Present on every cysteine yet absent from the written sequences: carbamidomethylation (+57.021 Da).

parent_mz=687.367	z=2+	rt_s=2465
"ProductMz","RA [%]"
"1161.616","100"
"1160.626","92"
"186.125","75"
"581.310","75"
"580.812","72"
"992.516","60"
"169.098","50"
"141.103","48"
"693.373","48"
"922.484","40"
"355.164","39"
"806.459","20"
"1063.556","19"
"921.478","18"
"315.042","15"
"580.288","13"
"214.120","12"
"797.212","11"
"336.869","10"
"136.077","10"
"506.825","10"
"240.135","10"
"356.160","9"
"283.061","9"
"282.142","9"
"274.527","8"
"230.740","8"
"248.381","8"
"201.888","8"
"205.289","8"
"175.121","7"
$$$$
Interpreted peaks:
| m/z | ion |
|---|---|
| 175.121 | y1 |
| 580.288 | y4 |
| 693.373 | y5 |
| 806.459 | y6 |
| 921.478 | y7 |
| 992.516 | y8 |
| 1063.556 | y9 |
| 1160.626 | y10 |
| 580.812 | y10²⁺ |
| 214.120 | b2 |
| 186.125 | a2 |
| 141.103 | int(PA-CO) |
| 169.098 | int(PA) |
| 240.135 | int(PAA) |
| 355.164 | int(PAAD) |
| 136.077 | imm. Y |
| 581.310 | y10²⁺ iso1 |
Putative IDs:
#1 NVPAADLLQYNR (99%)
Elemental formula: C60H96N18O19; Cleavages seen: 8 of 11; Order not shown by the fragments: N1-V2, Q9-N11

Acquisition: Sampled organism(s): Homo sapiens. These are HCD spectra.